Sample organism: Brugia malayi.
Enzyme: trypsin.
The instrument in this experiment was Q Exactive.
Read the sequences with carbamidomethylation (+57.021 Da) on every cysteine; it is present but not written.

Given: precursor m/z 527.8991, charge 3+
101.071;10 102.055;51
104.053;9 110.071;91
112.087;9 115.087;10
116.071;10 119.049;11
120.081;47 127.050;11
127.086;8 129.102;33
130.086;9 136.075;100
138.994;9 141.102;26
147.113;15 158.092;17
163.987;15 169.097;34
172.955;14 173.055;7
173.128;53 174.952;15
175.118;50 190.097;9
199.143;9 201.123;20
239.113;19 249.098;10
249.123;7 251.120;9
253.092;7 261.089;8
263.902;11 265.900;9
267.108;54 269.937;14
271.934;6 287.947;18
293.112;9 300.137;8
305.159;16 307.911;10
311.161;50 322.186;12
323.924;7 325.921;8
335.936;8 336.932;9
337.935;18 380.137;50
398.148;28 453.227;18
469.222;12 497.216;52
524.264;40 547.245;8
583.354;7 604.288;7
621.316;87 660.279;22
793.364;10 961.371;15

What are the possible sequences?
HEMVYEGDPAMFR - 99%

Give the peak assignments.
136.08 [imm(Y)], 110.07 [imm(H)], 621.32 [y5], 267.11 [b2], 497.22 [b4], 102.06 [imm(E)], 380.14 [b3-H2O], 311.16 [y5 2+], 175.12 [y1], 120.08 [imm(F)], 524.26 [y4], 169.10 [int(PA)], 398.15 [b3], 141.10 [int(PA-CO)], 660.28 [b5], 239.11 [a2], 453.23 [y3], 158.09 [y1-NH3], 305.16 [y2-NH3], 961.37 [b8], 322.19 [y2], 469.22 [a4], 793.36 [y7], 249.10 [b2-H2O], 293.11 [int(YE)], 112.09 [imm(R-NH3)], 104.05 [imm(M)], 261.09 [int(EM)], 300.14 [int(PAM)], 604.29 [y5-NH3], 173.06 [int(GD)]

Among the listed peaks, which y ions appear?
y1, y2, y3, y4, y5 and y7.

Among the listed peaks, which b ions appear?
b2, b3, b4, b5 and b8.